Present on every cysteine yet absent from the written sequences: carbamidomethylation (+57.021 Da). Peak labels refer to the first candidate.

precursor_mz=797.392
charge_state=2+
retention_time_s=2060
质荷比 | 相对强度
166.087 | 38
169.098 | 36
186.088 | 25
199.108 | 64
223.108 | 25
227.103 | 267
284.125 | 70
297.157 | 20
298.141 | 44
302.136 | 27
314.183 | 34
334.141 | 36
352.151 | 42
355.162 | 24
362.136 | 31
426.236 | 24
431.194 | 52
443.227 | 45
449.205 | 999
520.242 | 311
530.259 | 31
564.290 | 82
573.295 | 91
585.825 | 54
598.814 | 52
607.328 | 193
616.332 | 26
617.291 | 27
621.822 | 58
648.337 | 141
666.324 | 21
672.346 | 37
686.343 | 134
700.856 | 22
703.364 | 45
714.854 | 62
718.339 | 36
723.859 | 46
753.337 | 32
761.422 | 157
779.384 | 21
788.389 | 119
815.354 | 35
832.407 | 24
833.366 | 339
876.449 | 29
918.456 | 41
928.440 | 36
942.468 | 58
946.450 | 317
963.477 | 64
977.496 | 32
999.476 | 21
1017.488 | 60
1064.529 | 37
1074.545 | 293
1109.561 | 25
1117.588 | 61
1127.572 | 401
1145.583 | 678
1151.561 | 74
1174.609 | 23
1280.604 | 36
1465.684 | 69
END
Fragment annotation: 449.205 [y4] | 1145.583 [b11] | 1127.572 [b11-H2O] | 833.366 [b8] | 946.450 [b9] | 520.242 [y5] | 1074.545 [b10] | 227.103 [int PE] | 761.422 [y7] | 648.337 [y6] | 686.343 [b13^2+] | 788.389 [prec-H2O^2+] | 573.295 [b11^2+] | 564.290 [b11-H2O^2+] | 1151.561 [y11] | 284.125 [int PEG] | 1465.684 [y14] | 199.108 [int PE-CO] | 714.854 [b14^2+] | 1117.588 [a11] | 621.822 [b12^2+] | 431.194 [y4-H2O] | 443.227 [b4] | 298.141 [int APE] | 352.151 [y3] | 918.456 [a9] | 166.087 [y1] | 1064.529 [y10] | 334.141 [y3-H2O] | 169.098 [b2-NH3] | 928.440 [b9-H2O] | 718.339 [b7] | 1280.604 [y12] | 815.354 [b8-H2O] | 314.183 [b3] | 977.496 [y9] | 530.259 [b5] | 876.449 [y8] | 617.291 [b6] | 186.088 [int GQ] | 223.108 [y2] | 355.162 [int APEG] | 426.236 [int KAPE] | 297.157 [b3-NH3]
Sequence: KGQESSTDIKAPEGF, 99%
Mods: none; Elemental formula: C68H108N18O26; Intensity explained: 86%; Backbone bonds with an ion: 13 of 14; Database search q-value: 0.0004; From protein: Complement C1r subcomponent-like protein (C1RL, Q9NZP8); Position in protein: 63-77; Observed mass: 1592.769 Da; Termini: one end was not made by the enzyme; Order taken from the database: G2-Q3

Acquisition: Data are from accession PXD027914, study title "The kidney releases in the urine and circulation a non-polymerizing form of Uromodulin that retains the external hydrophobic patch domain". The material is from Homo sapiens. The sample: method: Orbitrap Fusion Lumos, chymotrypsin digest, EThcD. The proteins were cleaved with chymotrypsin. Fragmented by HCD.